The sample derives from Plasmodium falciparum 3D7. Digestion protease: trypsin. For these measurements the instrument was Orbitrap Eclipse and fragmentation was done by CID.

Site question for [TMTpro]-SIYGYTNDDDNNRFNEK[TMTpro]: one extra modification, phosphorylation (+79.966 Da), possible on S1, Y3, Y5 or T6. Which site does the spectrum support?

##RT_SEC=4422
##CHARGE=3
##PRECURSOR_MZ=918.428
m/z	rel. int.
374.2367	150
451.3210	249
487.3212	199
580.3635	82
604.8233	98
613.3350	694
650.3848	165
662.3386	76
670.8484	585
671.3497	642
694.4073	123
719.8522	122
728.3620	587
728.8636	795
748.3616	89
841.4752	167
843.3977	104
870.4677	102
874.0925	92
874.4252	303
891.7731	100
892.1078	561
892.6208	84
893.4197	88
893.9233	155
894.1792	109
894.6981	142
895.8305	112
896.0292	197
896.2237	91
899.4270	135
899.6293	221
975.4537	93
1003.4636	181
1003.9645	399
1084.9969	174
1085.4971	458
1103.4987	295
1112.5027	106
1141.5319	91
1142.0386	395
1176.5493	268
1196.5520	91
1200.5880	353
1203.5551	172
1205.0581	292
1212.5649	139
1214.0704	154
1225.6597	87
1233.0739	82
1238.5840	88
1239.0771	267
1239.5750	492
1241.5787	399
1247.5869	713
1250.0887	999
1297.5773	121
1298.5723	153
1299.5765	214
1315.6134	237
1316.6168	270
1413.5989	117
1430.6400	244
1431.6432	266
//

Assigned site S1: [TMTpro]-S[Phospho]IYGYTNDDDNNRFNEK[TMTpro]. The fragment evidence, y15^2 at 1084.9969 and y16^2 at 1141.5319, agrees with S1 but not with Y3. For y14^2 at 1003.4636, y15^2 at 1084.9969 and y16^2 at 1141.5319, S1 gives a match and placement on Y5 gives none. y14^2 at 1003.4636, y15^2 at 1084.9969 and y16^2 at 1141.5319 can be explained by S1 but not by T6.

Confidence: 99%
Ions assigned: 451.3210: y1 | 487.3212: b2-H3PO4 | 580.3635: y2 | 604.8233: y7-NH3^2 | 613.3350: y7^2 | 650.3848: b3-H3PO4 | 662.3386: y8-NH3^2 | 670.8484: y8^2 | 671.3497: y8^2 M+1 | 694.4073: y3 | 719.8522: y9-NH3^2 | 728.3620: y9^2 | 728.8636: y9^2 M+1 | 748.3616: b3 | 841.4752: y4 | 870.4677: b5-H3PO4 | 893.4197: y12^2 | 893.9233: y12^2 M+1 | 1003.4636: y14^2 | 1003.9645: y14^2 M+1 | 1084.9969: y15^2 | 1141.5319: y16^2 | 1200.5880: b8-H3PO4 | 1225.6597: y7 | 1298.5723: b8 | 1299.5765: b8 M+1 | 1315.6134: b9-H3PO4 | 1316.6168: b9-H3PO4 M+1 | 1413.5989: b9 | 1430.6400: b10-H3PO4 | 1431.6432: b10-H3PO4 M+1